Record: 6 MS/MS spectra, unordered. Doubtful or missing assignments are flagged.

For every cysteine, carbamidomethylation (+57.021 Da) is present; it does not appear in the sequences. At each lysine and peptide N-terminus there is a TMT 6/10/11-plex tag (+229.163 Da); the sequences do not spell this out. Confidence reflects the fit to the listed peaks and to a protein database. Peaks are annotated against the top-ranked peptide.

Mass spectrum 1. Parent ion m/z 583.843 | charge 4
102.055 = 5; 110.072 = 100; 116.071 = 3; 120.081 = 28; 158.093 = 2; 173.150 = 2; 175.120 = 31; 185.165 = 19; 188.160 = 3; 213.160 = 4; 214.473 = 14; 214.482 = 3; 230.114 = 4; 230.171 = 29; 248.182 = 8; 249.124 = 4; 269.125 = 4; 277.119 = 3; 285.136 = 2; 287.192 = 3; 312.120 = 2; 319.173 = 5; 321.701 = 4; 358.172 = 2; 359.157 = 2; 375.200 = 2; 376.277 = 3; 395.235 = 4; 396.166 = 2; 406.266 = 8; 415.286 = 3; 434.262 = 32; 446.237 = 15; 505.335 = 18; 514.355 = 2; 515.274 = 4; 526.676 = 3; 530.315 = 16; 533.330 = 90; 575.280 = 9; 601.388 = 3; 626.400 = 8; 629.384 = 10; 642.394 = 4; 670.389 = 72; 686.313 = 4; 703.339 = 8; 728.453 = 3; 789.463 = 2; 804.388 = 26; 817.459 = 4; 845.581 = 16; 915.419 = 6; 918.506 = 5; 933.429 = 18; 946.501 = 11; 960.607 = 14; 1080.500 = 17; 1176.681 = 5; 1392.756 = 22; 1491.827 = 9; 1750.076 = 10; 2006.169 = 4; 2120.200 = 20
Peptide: no reliable match
Neutral mass: 2331.343 Da

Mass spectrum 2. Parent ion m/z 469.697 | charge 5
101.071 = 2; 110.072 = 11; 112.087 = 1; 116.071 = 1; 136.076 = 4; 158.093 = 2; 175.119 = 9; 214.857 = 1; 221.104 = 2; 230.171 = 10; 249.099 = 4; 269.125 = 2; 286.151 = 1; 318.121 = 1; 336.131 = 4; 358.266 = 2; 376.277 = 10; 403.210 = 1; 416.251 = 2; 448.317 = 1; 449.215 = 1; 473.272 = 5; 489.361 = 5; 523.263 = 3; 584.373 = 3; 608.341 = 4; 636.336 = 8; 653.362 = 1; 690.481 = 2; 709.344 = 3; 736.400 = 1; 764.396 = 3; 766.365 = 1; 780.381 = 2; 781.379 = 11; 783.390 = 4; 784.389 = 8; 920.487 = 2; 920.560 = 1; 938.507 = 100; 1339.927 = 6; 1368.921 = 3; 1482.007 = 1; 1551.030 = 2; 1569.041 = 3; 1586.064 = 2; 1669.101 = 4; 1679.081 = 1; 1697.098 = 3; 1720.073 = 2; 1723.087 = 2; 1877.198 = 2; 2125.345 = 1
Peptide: not identified
Neutral mass: 2343.449 Da

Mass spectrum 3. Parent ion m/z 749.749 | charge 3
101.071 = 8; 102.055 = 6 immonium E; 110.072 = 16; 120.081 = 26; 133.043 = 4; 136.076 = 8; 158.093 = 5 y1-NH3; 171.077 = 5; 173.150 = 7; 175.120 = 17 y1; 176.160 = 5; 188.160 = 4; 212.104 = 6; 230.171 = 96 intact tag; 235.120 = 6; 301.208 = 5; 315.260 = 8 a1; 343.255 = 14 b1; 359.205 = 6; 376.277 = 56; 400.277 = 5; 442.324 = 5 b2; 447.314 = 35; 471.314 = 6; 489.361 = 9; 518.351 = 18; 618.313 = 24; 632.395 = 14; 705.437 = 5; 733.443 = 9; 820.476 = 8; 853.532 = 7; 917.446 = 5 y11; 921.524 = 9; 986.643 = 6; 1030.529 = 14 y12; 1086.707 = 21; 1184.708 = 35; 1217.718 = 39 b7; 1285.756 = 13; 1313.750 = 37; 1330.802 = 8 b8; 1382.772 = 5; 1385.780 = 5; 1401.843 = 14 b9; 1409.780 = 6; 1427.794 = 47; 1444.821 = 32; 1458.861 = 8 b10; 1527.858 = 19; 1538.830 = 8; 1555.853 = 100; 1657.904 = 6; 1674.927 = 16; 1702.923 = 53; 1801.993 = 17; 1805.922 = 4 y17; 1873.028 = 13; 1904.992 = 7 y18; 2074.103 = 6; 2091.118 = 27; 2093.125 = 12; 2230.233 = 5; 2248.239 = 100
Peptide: LVSSKEDLAGPSAGSGSAR (probable)
Modified residues: only the fixed ones
Theoretical neutral mass: 2246.2272 Da
Source protein: Ras-specific guanine nucleotide-releasing factor RalGPS1 (RALGPS1, Q5JS13)
Location: 295-313
Neutral mass: 2246.225 Da
Stretches of unproven order: S3-D7, P11-A18

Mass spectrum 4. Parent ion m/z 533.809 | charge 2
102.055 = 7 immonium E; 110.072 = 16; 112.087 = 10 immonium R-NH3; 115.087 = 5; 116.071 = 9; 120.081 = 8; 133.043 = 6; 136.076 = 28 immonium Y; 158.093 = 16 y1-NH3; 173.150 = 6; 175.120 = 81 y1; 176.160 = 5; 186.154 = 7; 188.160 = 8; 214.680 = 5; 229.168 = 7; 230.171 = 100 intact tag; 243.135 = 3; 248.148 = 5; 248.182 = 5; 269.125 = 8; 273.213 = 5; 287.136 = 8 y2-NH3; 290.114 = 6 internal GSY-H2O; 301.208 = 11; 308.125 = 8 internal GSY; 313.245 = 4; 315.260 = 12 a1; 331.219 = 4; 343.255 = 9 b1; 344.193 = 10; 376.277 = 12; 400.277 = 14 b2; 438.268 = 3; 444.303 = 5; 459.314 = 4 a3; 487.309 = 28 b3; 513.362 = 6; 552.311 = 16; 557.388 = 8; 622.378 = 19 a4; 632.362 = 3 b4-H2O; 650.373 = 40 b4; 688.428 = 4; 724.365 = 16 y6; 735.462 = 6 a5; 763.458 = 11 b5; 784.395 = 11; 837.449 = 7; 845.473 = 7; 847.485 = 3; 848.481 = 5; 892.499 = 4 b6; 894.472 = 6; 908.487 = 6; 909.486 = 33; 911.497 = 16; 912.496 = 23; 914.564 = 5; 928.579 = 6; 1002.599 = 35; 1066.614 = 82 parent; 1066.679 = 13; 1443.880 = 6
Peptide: IGSYIER (probable)
Modified residues: only the fixed ones
Theoretical neutral mass: 1065.6021 Da
Source protein: Mast/stem cell growth factor receptor Kit (KIT, P10721)
Location: 744-750
Neutral mass: 1065.603 Da
Stretches of unproven order: none

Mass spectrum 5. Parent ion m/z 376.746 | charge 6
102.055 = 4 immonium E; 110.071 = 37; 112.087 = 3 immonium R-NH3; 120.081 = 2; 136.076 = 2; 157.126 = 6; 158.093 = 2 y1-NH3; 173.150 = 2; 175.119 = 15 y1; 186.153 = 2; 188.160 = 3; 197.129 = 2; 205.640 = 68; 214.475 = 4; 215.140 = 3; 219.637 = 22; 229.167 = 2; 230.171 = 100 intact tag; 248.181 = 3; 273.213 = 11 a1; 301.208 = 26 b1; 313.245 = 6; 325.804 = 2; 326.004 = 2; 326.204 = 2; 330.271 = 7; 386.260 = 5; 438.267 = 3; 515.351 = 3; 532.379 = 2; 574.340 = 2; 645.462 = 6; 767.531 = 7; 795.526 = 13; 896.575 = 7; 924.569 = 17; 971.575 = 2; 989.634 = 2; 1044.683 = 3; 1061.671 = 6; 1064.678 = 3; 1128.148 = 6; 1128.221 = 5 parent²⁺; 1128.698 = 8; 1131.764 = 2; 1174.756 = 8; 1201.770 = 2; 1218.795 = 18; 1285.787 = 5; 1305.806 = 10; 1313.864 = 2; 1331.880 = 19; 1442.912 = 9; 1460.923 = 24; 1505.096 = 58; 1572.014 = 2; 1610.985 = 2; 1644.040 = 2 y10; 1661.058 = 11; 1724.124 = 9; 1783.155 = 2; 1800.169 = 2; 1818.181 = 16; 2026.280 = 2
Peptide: ATPLQKSEVVKLVR (outside chance)
Neutral mass: 2254.432 Da

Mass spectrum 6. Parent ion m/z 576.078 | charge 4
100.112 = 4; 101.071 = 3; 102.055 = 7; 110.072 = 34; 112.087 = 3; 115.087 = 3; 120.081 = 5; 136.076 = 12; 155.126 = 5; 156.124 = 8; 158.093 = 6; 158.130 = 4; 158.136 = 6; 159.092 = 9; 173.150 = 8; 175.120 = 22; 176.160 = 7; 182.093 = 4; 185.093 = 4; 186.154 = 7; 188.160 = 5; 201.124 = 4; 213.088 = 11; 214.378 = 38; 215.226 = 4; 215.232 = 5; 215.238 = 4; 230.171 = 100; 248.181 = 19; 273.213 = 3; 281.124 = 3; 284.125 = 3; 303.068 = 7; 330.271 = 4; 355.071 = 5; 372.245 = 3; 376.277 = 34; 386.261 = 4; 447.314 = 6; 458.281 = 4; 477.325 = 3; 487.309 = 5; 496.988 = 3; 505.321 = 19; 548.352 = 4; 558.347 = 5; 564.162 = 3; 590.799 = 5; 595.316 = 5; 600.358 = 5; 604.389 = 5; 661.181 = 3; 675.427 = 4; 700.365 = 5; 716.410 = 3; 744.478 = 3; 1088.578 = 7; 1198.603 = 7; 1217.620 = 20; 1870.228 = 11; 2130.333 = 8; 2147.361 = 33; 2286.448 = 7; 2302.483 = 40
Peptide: unknown
Neutral mass: 2300.283 Da

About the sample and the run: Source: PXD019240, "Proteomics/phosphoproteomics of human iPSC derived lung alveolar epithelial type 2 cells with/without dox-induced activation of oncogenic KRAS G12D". Biological source: Homo sapiens. Digestion enzyme: trypsin. The instrument was Q Exactive HF-X. Peaks come from MaxQuant's processed lists, in which most multiply charged fragments are given as 1+.